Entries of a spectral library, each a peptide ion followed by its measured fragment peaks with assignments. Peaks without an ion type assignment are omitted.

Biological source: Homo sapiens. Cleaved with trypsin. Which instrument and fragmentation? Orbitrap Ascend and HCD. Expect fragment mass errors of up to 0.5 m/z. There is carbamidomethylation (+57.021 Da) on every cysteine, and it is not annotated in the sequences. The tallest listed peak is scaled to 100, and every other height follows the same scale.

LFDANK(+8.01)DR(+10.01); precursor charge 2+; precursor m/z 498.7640
peak 120.1 34.7 "imm. F" | peak 185.1 16.4 "y(1)" | peak 233.1 33.1 "a(2)" | peak 261.1 5.3 "b(2)" | peak 300.1 4.1 "y(2)" | peak 311.2 6.2 "y(5)++"
peak 368.6 15.8 "y(6)++" | peak 376.2 5.8 "b(3)" | peak 436.2 5.1 "y(3)" | peak 442.2 37.2 "y(7)++" | peak 489.9 7.0 "p-H2O++" | peak 550.3 11.3 "y(4)"
peak 621.4 39.2 "y(5)" | peak 718.4 7.8 "y(6)-H2O" | peak 736.5 100.0 "y(6)" | peak 865.5 3.9 "y(7)-H2O" | peak 883.5 31.2 "y(7)"
Match confidence: 0.99

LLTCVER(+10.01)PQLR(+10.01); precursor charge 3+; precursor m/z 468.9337
peak 185.1 9.8 "y(1)" | peak 199.2 17.9 "a(2)" | peak 227.1 4.7 "b(2)" | peak 459.4 18.2 "y(7)++" | peak 523.4 10.4 "y(4)" | peak 539.3 18.5 "y(8)++"
peak 580.9 8.2 "y(9)-H2O++" | peak 589.8 100.0 "y(9)++" | peak 637.4 9.9 "y(10)-H2O++" | peak 646.4 35.9 "y(10)++"
Match confidence: 0.99